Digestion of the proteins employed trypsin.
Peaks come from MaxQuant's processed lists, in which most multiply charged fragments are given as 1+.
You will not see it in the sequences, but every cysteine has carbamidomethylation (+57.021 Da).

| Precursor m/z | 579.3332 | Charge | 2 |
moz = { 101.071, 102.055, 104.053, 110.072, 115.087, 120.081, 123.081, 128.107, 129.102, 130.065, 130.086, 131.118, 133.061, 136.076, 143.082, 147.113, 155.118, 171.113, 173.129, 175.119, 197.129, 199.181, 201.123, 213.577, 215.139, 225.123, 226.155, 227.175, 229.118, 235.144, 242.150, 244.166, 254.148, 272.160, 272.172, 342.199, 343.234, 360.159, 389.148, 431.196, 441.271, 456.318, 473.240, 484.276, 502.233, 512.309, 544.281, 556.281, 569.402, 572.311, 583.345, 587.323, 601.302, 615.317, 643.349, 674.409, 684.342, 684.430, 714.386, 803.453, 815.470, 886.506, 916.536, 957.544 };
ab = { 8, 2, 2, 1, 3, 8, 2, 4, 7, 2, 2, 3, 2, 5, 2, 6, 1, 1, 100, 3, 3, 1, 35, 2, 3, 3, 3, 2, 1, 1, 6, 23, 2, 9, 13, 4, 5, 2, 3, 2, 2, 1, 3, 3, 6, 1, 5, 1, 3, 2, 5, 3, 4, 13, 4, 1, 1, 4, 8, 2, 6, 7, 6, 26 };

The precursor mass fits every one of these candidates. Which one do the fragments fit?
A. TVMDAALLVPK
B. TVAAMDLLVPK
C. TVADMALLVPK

B, peptide TVAAMDLLVPK. Compare the matched b and y ions: 7 for A, 11 for B and 9 for C.

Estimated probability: 0.99
What each peak is:
147.113,y1
244.166,y2
343.234,y3
456.318,y4
569.402,y5
684.430,y6
815.470,y7
886.506,y8
957.544,y9
201.123,b2
272.160,b3
129.102,y1-H2O
130.086,y1-NH3
226.155,y2-H2O
254.148,b3-H2O
684.342,b7-H2O
173.129,a2
115.087,int(AA-CO)
143.082,int(AA)
171.113,int(VA)
197.129,int(VP)
199.181,int(LL-CO)
227.175,int(LL)
229.118,int(DL)
242.150,int(VAA)
360.159,int(MDL)
389.148,int(AAMD)
431.196,int(AMDL)
441.271,int(DLLV)
473.240,int(MDLL)
104.053,imm M